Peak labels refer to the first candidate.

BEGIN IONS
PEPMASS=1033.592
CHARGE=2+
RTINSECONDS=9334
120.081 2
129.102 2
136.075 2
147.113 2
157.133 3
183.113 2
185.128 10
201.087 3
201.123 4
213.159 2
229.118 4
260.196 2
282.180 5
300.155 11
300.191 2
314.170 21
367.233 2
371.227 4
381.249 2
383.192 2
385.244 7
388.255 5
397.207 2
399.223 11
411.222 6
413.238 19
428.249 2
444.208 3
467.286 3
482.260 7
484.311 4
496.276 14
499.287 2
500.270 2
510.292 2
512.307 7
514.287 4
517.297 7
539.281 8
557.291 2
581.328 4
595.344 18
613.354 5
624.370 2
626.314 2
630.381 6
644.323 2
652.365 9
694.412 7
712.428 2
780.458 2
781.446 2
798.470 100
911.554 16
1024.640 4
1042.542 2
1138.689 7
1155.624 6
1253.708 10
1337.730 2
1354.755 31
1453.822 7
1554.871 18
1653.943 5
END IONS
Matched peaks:
| m/z | ion |
|---|---|
| 147.113 | y1 |
| 260.196 | y2 |
| 388.255 | y3 |
| 517.297 | y4 |
| 630.381 | y5 |
| 798.470 | y7 |
| 911.554 | y8 |
| 1024.640 | y9 |
| 1138.689 | y10 |
| 1253.708 | y11 |
| 1354.755 | y12 |
| 1453.822 | y13 |
| 1554.871 | y14 |
| 1653.943 | y15 |
| 185.128 | b2 |
| 314.170 | b3 |
| 413.238 | b4 |
| 512.307 | b5 |
| 613.354 | b6 |
| 712.428 | b7 |
| 1042.542 | b10 |
| 1155.624 | b11 |
| 129.102 | y1-H2O |
| 371.227 | y3-NH3 |
| 499.287 | y4-H2O |
| 500.270 | y4-NH3 |
| 780.458 | y7-H2O |
| 781.446 | y7-NH3 |
| 1337.730 | y12-NH3 |
| 595.344 | b6-H2O |
| 694.412 | b7-H2O |
| 157.133 | a2 |
| 385.244 | a4 |
| 484.311 | a5 |
| 183.113 | internal VT-H2O |
| 201.087 | internal AE |
| 201.123 | internal VT |
| 229.118 | internal EV |
| 282.180 | internal IPA |
| 300.155 | internal AEV |
| 300.191 | internal VVT |
| 399.223 | internal AEVV |
| 411.222 | internal PALE |
| 444.208 | internal TDNL |
| 539.281 | internal PALEQ |
| 652.365 | internal PALEQL |
Ranking:
1. IAEVVTVTDNLIPALEQLK (99%)
PTMs: none; Elemental formula: C93H160N22O30; Calculated mass: 2065.1671 Da; Order not fixed by the main ion series: I1-A2, P13-A14

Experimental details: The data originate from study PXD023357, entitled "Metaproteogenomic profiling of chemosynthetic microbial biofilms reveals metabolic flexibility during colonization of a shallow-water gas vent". Experimental condition: organism: microbial mat metagenome (Epsilon- and Gammaproteobacteria); material: filamentous microbial biofilm; setting: shallow-water marine gas vent, about 3 m depth; extract: total protein, Laemmli buffer and urea, in-gel trypsin digest; method: label-free nanoLC-MS/MS, C18, Q Exactive HF, data-dependent acquisition. Digestion was done with trypsin.